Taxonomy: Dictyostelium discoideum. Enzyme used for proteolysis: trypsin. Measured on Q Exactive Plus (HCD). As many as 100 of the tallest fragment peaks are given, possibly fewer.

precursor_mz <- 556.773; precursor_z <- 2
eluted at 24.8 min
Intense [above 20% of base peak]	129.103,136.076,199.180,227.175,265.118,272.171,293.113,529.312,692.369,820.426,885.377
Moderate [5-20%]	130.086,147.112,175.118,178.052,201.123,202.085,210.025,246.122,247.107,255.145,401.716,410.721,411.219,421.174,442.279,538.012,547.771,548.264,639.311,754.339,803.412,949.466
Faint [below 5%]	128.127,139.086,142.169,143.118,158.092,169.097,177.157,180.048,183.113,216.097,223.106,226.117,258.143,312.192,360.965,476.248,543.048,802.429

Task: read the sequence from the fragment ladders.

Precursor m/z 556.773 at 2+ works out to 1111.531 Da neutral mass.

y fragments, read from the C-terminus, starting with one water and one proton (19.018):
y1 175.118: +156.100 = R
y2 272.171: +97.053 = P
y4 442.279: +170.108 = a gap (could be A + V, or G + L/I, in either order)
y5 529.312: +87.033 = S
y6 692.369: +163.057 = Y
y7 820.426: +128.057 = Q
y8 949.466: +129.040 = E
Delta mass, final y ion to intact peptide (MH+): 163.07 = Y

b series | from N-terminus | start H+ (1.007):
b2 293.113: +292.106 = a gap (could be E + Y, in either order)
b3 421.174: +128.061 = Q

So far the sequence reads YEQYS[170.108 Da]PR, with masses in place of the unread parts.

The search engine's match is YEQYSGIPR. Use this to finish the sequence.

The gap of 170.108 is GI, calculated 170.106.
The whole peptide comes to 1111.530 Da, against 1111.531 measured.

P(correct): 99%
What each peak is:
- 136.08: imm Y
- 820.43: y7
- 692.37: y6
- 265.12: a2
- 272.17: y2
- 529.31: y5
- 293.11: b2
- 442.28: y4
- 255.15: y2-NH3
- 421.17: b3
- 548.26: p-NH3^2+
- 401.72: y7-H2O^2+
- 175.12: y1
- 803.41: y7-NH3
- 547.77: p-H2O^2+
- 411.22: y7^2+ M+1
- 949.47: y8
- 410.72: y7^2+
- 258.14: internal-SGI
- 158.09: y1-NH3
- 802.43: y7-H2O